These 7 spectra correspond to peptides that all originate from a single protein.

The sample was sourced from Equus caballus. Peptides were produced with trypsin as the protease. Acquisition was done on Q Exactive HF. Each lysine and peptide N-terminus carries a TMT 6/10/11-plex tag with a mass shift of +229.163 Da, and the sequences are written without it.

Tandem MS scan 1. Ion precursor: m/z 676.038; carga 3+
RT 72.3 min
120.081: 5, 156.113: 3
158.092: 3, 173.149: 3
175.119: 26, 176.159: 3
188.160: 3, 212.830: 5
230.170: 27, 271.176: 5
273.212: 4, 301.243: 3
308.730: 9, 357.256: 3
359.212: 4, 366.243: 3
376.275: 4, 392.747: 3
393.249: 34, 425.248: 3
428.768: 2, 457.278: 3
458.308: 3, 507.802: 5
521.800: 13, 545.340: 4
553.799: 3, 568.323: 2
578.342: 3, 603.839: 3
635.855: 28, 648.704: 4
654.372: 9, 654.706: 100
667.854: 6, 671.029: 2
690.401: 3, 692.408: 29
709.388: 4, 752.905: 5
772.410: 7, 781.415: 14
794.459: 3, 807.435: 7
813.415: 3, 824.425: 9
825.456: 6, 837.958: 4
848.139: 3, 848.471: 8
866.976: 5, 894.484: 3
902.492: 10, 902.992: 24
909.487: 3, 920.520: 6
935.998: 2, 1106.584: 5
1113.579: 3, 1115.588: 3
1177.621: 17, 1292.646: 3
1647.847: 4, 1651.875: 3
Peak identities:
175.119: y(1)
458.308: y(4)
545.340: y(5)
692.408: y(6)
807.435: y(7)
1177.621: y(11)
1292.646: y(12)
825.456: y(13)++
425.248: b(3)++
920.520: b(4)
1106.584: b(6)
553.799: b(6)++
667.854: b(8)++
813.415: b(11)++
158.092: y(1)-NH3
271.176: y(2)-NH3
654.706: parent-CH4SO+++
120.081: immonium F
230.170: tag ion
Peptide candidates:
1) M(+15.99)KDAGELDFSGLLR - 99%

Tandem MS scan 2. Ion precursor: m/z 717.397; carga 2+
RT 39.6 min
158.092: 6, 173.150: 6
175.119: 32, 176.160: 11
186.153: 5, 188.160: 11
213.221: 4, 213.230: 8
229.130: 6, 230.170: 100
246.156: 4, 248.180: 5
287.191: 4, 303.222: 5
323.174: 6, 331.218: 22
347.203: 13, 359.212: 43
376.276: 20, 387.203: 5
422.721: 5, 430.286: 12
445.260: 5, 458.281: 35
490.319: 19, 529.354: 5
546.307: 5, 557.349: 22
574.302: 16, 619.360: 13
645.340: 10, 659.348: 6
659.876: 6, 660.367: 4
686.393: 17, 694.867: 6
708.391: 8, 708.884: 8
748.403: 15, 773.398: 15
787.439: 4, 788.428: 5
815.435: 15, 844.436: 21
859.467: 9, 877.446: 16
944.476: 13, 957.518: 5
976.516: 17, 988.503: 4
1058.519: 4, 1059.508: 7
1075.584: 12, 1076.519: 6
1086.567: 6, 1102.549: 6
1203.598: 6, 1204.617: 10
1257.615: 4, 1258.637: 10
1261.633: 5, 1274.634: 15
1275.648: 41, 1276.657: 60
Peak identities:
376.276: y(1)
490.319: y(2)
619.360: y(3)
748.403: y(4)
877.446: y(5)
976.516: y(6)
1075.584: y(7)
359.212: b(1)
458.281: b(2)
557.349: b(3)
686.393: b(4)
815.435: b(5)
944.476: b(6)
1058.519: b(7)
331.218: a(1)
430.286: a(2)
529.354: a(3)
787.439: a(5)
708.391: parent-H2O++
708.884: parent-NH3++
230.170: tag ion
Peptide candidates:
1) EVVEEENK - 99%
Probable second peptide in the scan: TNEAQAIETAR [z=2] - y(1) 175.119, y(2) 246.156, y(3) 347.203, b(2) 445.260, b(3) 574.302, b(4) 645.340, y(6) 660.367, b(5) 773.398, y(7) 788.428, b(6) 844.436, y(8) 859.467, b(7) 957.518, y(9) 988.503, b(8) 1086.567, y(10) 1102.549

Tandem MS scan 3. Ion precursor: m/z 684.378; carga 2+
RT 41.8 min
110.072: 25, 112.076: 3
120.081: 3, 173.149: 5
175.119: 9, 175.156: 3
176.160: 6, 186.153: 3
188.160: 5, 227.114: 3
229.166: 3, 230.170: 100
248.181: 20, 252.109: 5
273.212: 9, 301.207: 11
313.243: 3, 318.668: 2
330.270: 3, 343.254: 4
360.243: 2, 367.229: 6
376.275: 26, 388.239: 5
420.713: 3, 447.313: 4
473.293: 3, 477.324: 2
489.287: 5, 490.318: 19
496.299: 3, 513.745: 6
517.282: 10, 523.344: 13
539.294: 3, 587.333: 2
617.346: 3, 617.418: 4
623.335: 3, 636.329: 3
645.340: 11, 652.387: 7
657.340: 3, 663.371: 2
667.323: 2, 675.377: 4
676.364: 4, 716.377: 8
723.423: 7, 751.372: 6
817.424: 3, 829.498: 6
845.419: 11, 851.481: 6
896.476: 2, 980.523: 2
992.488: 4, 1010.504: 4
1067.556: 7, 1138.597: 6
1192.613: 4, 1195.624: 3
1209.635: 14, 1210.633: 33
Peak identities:
376.275: y(1)
523.344: y(2)
652.387: y(3)
723.423: y(4)
851.481: y(5)
980.523: y(6)
1067.556: y(7)
301.207: b(1)
388.239: b(2)
517.282: b(3)
645.340: b(4)
716.377: b(5)
845.419: b(6)
992.488: b(7)
273.212: a(1)
360.243: a(2)
489.287: a(3)
617.346: a(4)
817.424: a(6)
675.377: parent-H2O++
120.081: immonium F
230.170: tag ion
Peptide candidates:
1) ASEQAEFK - 99%

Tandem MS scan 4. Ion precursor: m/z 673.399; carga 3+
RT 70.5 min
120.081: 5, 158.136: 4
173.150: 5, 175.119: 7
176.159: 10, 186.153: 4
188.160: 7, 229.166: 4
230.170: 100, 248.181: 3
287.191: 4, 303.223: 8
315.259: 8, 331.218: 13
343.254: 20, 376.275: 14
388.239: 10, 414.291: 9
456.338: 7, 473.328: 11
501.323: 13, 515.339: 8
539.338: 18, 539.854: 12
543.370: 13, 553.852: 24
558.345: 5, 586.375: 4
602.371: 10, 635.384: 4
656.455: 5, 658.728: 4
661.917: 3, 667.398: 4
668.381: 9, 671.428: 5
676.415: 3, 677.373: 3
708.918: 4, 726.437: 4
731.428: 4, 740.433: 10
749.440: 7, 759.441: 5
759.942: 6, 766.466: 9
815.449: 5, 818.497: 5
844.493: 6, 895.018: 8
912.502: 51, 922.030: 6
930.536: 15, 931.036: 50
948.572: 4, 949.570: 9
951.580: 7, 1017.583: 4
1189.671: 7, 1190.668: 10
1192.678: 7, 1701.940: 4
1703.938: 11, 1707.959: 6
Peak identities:
376.275: y(1)
539.338: y(2)
668.381: y(3)
815.449: y(4)
912.502: y(5)
635.384: y(6)++
708.918: y(7)++
759.441: y(8)++
844.493: y(10)++
331.218: b(1)
388.239: b(2)
501.323: b(3)
602.371: b(4)
749.440: b(5)
553.852: b(6)++
740.433: b(9)++
731.428: b(5)-H2O
303.223: a(1)
473.328: a(3)
667.398: parent-H2O+++
120.081: immonium F
230.170: tag ion
759.942: y(8)++ 13C
Peptide candidates:
1) TGITFKPFEYK - 99%
Probable second peptide in the scan: TNLIFLAGNR [z=2] - y(1) 175.119, b(3) 558.345, b(4) 671.428, y(6) 677.373, b(5) 818.497, y(9) 1017.583

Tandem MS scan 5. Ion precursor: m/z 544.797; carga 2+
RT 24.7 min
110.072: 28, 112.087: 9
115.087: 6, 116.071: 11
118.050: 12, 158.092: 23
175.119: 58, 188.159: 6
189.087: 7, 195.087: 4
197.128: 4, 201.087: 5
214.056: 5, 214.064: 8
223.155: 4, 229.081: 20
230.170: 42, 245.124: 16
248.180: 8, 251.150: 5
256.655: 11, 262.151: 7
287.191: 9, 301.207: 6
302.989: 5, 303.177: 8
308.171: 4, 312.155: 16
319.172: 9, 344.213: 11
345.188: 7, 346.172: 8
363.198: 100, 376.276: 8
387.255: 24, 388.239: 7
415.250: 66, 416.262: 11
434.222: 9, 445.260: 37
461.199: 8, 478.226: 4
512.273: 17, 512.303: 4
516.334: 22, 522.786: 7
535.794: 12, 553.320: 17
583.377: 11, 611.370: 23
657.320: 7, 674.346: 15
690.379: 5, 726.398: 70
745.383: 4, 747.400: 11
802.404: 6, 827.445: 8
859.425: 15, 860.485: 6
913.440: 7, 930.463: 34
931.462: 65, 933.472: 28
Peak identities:
175.119: y(1)
262.151: y(2)
363.198: y(3)
478.226: y(4)
674.346: y(6)
745.383: y(7)
802.404: y(8)
287.191: b(1)
344.213: b(2)
415.250: b(3)
512.303: b(4)
611.370: b(5)
726.398: b(6)
827.445: b(7)
158.092: y(1)-NH3
245.124: y(2)-NH3
345.188: y(3)-H2O
346.172: y(3)-NH3
461.199: y(4)-NH3
657.320: y(6)-NH3
387.255: a(3)
583.377: a(5)
535.794: parent-H2O++
189.087: int TS
197.128: int PV
312.155: int PVD
112.087: immonium R-NH3
230.170: tag ion
Peptide candidates:
1) GGAPVDTSR - 99%

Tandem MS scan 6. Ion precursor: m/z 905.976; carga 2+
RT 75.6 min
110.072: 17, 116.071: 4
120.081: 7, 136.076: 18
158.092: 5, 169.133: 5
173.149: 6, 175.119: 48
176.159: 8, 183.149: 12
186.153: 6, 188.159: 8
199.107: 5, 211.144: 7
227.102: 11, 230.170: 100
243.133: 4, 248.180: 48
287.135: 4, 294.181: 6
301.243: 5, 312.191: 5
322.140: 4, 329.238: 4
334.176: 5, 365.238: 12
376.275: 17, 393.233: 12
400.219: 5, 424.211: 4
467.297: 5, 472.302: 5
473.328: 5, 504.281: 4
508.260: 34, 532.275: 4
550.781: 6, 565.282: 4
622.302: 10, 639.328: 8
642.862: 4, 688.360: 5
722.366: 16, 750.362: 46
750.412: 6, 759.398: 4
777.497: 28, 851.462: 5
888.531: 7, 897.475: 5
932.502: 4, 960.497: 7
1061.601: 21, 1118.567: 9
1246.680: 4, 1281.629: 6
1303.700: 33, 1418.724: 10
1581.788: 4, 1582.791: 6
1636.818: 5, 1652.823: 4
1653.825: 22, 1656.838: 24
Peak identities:
175.119: y(1)
750.412: y(6)
851.462: y(7)
1061.601: y(9)
1246.680: y(11)
1303.700: y(12)
1418.724: y(13)
393.233: b(1)
508.260: b(2)
565.282: b(3)
622.302: b(4)
750.362: b(5)
960.497: b(7)
1118.567: b(9)
1281.629: b(10)
158.092: y(1)-NH3
287.135: y(2)-NH3
400.219: y(3)-NH3
365.238: a(1)
722.366: a(5)
932.502: a(7)
183.149: int PL-CO
211.144: int PL
243.133: int LE
294.181: int PLT-H2O
312.191: int PLT
322.140: int TGY
334.176: int GYL
532.275: int PLTGY
136.076: immonium Y
230.170: tag ion
Peptide candidates:
1) YDGGQPLTGYLLER - 99%

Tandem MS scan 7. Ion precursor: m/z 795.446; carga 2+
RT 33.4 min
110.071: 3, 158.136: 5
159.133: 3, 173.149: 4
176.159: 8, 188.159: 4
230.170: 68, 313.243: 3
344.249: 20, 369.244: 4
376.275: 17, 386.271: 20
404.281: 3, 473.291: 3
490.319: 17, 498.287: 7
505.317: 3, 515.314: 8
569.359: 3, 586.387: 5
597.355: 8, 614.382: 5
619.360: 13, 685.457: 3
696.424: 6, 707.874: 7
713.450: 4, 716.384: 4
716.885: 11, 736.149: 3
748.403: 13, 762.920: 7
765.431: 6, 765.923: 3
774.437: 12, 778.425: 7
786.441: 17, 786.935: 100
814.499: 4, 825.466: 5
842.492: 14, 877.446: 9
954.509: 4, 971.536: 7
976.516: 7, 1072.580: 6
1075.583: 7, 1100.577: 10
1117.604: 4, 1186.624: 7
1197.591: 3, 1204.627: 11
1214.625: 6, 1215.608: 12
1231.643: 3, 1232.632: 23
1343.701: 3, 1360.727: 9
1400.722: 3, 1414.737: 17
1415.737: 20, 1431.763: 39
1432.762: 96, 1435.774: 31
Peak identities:
376.275: y(1)
490.319: y(2)
619.360: y(3)
748.403: y(4)
877.446: y(5)
976.516: y(6)
1075.583: y(7)
1204.627: y(8)
386.271: b(1)
515.314: b(2)
614.382: b(3)
713.450: b(4)
842.492: b(5)
971.536: b(6)
1100.577: b(7)
1214.625: b(8)
473.291: y(2)-NH3
1186.624: y(8)-H2O
498.287: b(2)-NH3
597.355: b(3)-NH3
696.424: b(4)-NH3
825.466: b(5)-NH3
954.509: b(6)-NH3
1197.591: b(8)-NH3
586.387: a(3)
685.457: a(4)
814.499: a(5)
1072.580: a(7)
786.441: parent-H2O++
786.935: parent-NH3++
230.170: tag ion
Peptide candidates:
1) REVVEEENK - 99%

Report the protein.
Myosin-binding protein C, fast-type (MYBPC2, A0A3Q2KR66).

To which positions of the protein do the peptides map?
MKDAGELDFSGLLR (245-258), REVVEEENK (260-268), EVVEEENK (261-268), ASEQAEFK (521-528), YDGGQPLTGYLLER (733-746), GGAPVDTSR (946-954), TGITFKPFEYK (1099-1109).

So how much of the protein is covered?
5% of the sequence (65 out of 1210 residues).